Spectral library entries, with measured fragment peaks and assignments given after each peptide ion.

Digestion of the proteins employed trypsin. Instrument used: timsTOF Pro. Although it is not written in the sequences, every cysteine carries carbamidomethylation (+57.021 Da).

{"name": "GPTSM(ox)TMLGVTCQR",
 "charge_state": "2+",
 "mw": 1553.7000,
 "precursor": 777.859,
 "peaks": [[325.148, 2, "b4-H2O"], [463.205, 2, "y3"], [490.193, 3, "b5"], [528.209, 2], [564.253, 14, "y4"], [573.226, 2, "b6-H2O"], [591.246, 2, "b6"], [628.281, 2], [642.287, 3], [646.283, 3], [661.798, 2], [663.324, 3, "y5"], [704.271, 4, "b7-H2O"], [720.344, 38, "y6"], [722.287, 5, "b7"], [739.376, 2], [742.331, 3], [749.344, 4, "y13 2+"], [752.351, 3], [755.846, 2], [759.850, 2], [768.853, 11, "prec-H2O 2+"], [816.355, 5], [833.426, 22, "y7"], [835.369, 3, "b8"], [964.461, 11, "y8"], [991.459, 2, "b10"], [1033.450, 2], [1047.505, 3, "y9-H2O"], [1065.515, 15, "y9"], [1148.575, 2], [1213.575, 2], [1299.570, 3, "y11"], [1400.639, 2, "y12"], [1427.637, 3], [1453.665, 2], [1472.683, 5], [1490.696, 13], [1497.683, 9, "y13"], [1554.704, 100, "prec"]]}
Match confidence: 0.99